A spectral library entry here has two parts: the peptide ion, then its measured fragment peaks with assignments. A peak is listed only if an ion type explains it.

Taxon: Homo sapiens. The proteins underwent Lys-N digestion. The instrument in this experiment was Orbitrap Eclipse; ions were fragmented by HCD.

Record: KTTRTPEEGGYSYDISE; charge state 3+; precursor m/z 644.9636
130.05	15	y1-H2O
136.07	35	imm. Y
148.06	43	y1
201.12	13	internal IS
217.08	12	y2-H2O
235.09	66	y2
279.10	7	internal YD
610.80	20	b11^2
654.31	28	b12^2
726.84	11	b13-H2O^2
735.85	10	b13^2
784.36	12	b14-H2O^2
793.36	100	b14^2
814.45	11	b7
849.90	10	b15^2
943.49	10	b8
1057.54	12	b10
Confidence: very strong, 99%

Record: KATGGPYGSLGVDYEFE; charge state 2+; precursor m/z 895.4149
120.08	96	imm. F
136.08	65	imm. Y
148.06	39	y1
251.10	24	internal DY-CO
272.12	15	internal GVD
277.12	10	y2-H2O
279.10	30	internal DY
293.11	18	internal YE
295.13	100	y2
408.14	27	internal DYE
593.29	10	b13-H2O^2
602.30	22	b13^2
675.34	22	b7
715.35	9	b8-NH3
732.36	11	b8
819.40	24	b9
914.48	15	b10-H2O
932.48	39	b10
989.51	47	b11
1060.57	18	a12
1088.57	59	b12
1203.60	87	b13
1366.67	22	b14
1477.70	11	b15-H2O
1495.69	55	b15
Confidence: very strong, 99%

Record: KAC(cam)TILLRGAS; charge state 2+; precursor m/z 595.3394
200.14	12	b2
503.29	13	y5
574.31	10	b5
586.34	11	p-H2O^2
586.82	25	p-NH3^2
616.37	40	y6
729.46	37	y7
830.51	46	y8
972.52	9	y9-H2O
990.54	100	y9
1061.57	95	y10
Confidence: very strong, 99%

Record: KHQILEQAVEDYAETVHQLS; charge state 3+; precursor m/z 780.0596
136.08	74	imm. Y
229.12	18	internal VE
266.12	32	internal HQ
439.25	64	b7^2
466.24	29	y4-H2O
474.77	97	b8^2
484.25	81	y4
507.30	29	b4
524.30	27	b9^2
588.82	26	b10^2
620.38	31	b5
646.33	27	b11^2
646.83	28	b11^2 iso1
813.41	63	y7
877.49	39	b7
884.45	54	y8
948.52	100	b8
1162.55	31	y10
Confidence: very strong, 99%